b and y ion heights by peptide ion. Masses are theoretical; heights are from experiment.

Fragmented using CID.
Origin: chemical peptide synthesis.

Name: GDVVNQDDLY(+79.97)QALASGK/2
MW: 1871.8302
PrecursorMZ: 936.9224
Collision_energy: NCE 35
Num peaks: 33
272.124 5 b3
291.166 19 y3
362.203 40 y4
371.193 10 b4
475.287 23 y5
485.235 7 b5
515.752 1 y9^2+
546.325 21 y6
573.266 2 y10^2+
613.294 11 b6
674.383 24 y7
694.808 7 y12^2+
728.321 13 b7
751.830 100 y13^2+
801.364 73 y14^2+
843.348 14 b8
850.898 24 y15^2+
908.412 3 y16^2+
917.413 43 y8
956.432 7 b9
1030.497 20 y9
1145.524 43 y10
1199.462 13 b10
1260.551 65 y11
1327.520 9 b11
1388.609 6 y12
1398.557 13 b12
1502.652 58 y13
1511.641 37 b13
1582.678 26 b14
1601.721 2 y14
1669.711 6 b15
1726.732 2 b16

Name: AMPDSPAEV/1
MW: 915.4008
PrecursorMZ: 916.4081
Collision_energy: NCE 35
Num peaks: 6
415.219 17 y4
502.251 6 y5
599.249 1 b6
670.286 4 b7
714.330 100 y7
799.329 24 b8

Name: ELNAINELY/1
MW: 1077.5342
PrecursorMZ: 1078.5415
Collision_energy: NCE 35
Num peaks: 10
357.177 9 b3
428.214 10 b4
538.251 7 y4
541.298 22 b5
651.335 5 y5
655.341 11 b6
722.372 7 y6
784.384 51 b7
836.415 9 y7
897.468 100 b8

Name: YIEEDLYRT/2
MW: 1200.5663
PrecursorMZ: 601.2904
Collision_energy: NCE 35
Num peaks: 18
276.167 10 y2
277.155 24 b2
398.695 2 y6^2+
406.197 8 b3
439.230 19 y3
463.217 2 y7^2+
519.759 4 y8^2+
535.240 9 b4
541.761 93 b8^2+
552.314 10 y4
650.267 8 b5
667.341 18 y5
763.351 9 b6
796.384 27 y6
925.426 100 y7
926.414 46 b7
1038.510 3 y8
1082.515 5 b8

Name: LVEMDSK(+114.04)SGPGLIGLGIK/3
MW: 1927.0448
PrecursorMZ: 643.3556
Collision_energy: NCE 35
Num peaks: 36
213.160 10 b2
317.218 2 y3
342.202 6 b3
430.302 2 y4
434.287 17 y9^2+
462.797 4 y10^2+
473.243 2 b4
487.324 13 y5
502.740 1 b8^2+
506.314 5 y11^2+
531.250 2 b9^2+
579.777 4 b10^2+
588.270 4 b5
600.408 13 y6
608.287 2 b11^2+
627.382 3 y12^2+
664.829 3 b12^2+
670.898 8 y13^2+
675.302 2 b6
713.492 4 y7
721.371 7 b13^2+
728.412 10 y14^2+
749.882 2 b14^2+
770.513 5 y8
793.932 39 y15^2+
806.424 2 b15^2+
834.935 2 b16^2+
858.453 100 y16^2+
867.566 8 y9
891.477 5 b17^2+
907.988 7 y17^2+
917.440 3 b7
924.588 4 y10
1004.472 3 b8
1011.620 4 y11
1061.493 4 b9

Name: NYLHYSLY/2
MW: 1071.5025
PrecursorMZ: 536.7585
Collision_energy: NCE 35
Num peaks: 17
182.081 48 y1
278.114 12 b2
295.165 16 y2
346.164 1 b5^2+
382.197 2 y3
389.680 2 b6^2+
391.198 4 b3
446.222 16 b7^2+
479.737 4 y7^2+
528.257 16 b4
545.261 4 y4
682.320 6 y5
691.320 4 b5
778.352 18 b6
795.404 39 y6
891.436 100 b7
958.467 1 y7

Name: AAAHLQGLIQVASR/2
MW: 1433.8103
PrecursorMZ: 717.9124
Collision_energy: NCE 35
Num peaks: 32
262.151 5 y2
333.188 9 y3
351.178 18 b4
393.745 4 y7^2+
422.256 1 y8^2+
432.257 10 y4
438.259 2 b9^2+
464.262 37 b5
486.285 2 y9^2+
502.288 3 b10^2+
542.827 4 y10^2+
551.822 2 b11^2+
560.315 27 y5
587.341 5 b12^2+
592.320 34 b6
611.357 60 y11^2+
630.857 3 b13^2+
646.875 40 y12^2+
649.342 11 b7
673.399 32 y6
682.394 10 y13^2+
762.426 20 b8
786.483 14 y7
843.505 78 y8
875.510 24 b9
971.563 100 y9
1003.568 10 b10
1084.647 62 y10
1102.637 16 b11
1173.674 10 b12
1221.706 2 y11
1260.706 4 b13

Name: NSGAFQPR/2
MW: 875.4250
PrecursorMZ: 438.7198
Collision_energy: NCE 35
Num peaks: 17
175.119 14 y1
202.082 29 b2
259.104 21 b3
272.172 40 y2
274.153 5 y4^2+
309.672 2 y5^2+
330.141 51 b4
338.182 11 y6^2+
381.698 26 y7^2+
400.230 36 y3
477.209 17 b5
547.299 100 y4
605.268 18 b6
618.336 34 y5
675.357 79 y6
702.321 7 b7
762.389 4 y7

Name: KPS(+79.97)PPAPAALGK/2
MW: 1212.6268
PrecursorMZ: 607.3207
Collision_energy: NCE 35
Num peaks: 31
204.134 5 y2
226.155 32 b2
278.676 2 y6^2+
314.195 2 y7^2+
317.218 3 y3
362.721 4 y8^2+
378.178 6 b7^2+
388.255 4 y4
393.153 3 b3
411.248 10 y9^2+
413.697 3 b8^2+
449.215 3 b9^2+
459.293 5 y5
490.206 3 b4
494.747 10 y10^2+
505.757 8 b10^2+
534.268 6 b11^2+
543.273 29 y11^2+
556.345 21 y6
587.259 9 b5
627.382 5 y7
658.296 10 b6
724.435 4 y8
755.349 2 b7
821.488 100 y9
826.386 3 b8
897.423 7 b9
988.486 25 y10
1010.507 11 b10
1067.529 6 b11
1085.539 8 y11